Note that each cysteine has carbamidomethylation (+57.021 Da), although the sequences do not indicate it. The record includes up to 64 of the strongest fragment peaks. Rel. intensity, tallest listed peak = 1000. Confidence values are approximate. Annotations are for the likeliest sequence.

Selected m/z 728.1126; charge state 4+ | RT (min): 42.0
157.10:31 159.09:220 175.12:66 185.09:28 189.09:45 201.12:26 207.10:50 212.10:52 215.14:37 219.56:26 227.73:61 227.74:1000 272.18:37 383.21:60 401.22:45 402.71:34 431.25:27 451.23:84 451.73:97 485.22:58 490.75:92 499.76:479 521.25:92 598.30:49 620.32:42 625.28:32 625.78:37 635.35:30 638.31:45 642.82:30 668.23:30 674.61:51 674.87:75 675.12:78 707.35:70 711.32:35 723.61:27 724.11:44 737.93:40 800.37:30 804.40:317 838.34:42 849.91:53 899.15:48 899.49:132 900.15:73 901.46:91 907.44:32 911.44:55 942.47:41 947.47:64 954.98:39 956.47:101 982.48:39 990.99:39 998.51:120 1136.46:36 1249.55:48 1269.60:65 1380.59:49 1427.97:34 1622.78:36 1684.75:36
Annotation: {"175.12": "y1", "521.25": "y4", "620.32": "y5", "707.35": "y6", "804.40": "y7", "402.71": "y7²⁺", "901.46": "y8", "451.23": "y8²⁺", "998.51": "y9", "499.76": "y9²⁺", "954.98": "y18²⁺", "215.14": "b2", "401.22": "b3", "956.47": "b18²⁺", "490.75": "y9-H2O²⁺", "383.21": "b3-H2O", "947.47": "b18-H2O²⁺", "723.61": "parent-H2O⁴⁺", "157.10": "internal GV", "185.09": "internal PS", "201.12": "internal SL", "159.09": "Imm-W", "451.73": "y8²⁺+i"}
Assignment: ITWLEGTEASLSCVAHGVPPPSVSCVR
Posterior probability: 90%
PTMs: only the fixed ones
Monoisotopic mass: 2908.4211 Da
Precursor mass error: +0.0 ppm
Bonds covered: 10 of 26
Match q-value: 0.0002
Order not shown by the fragments: I1-T2, L4-A9, S10-V18, S24-V26

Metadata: Digestion of the proteins employed trypsin. Ions fragmented via HCD.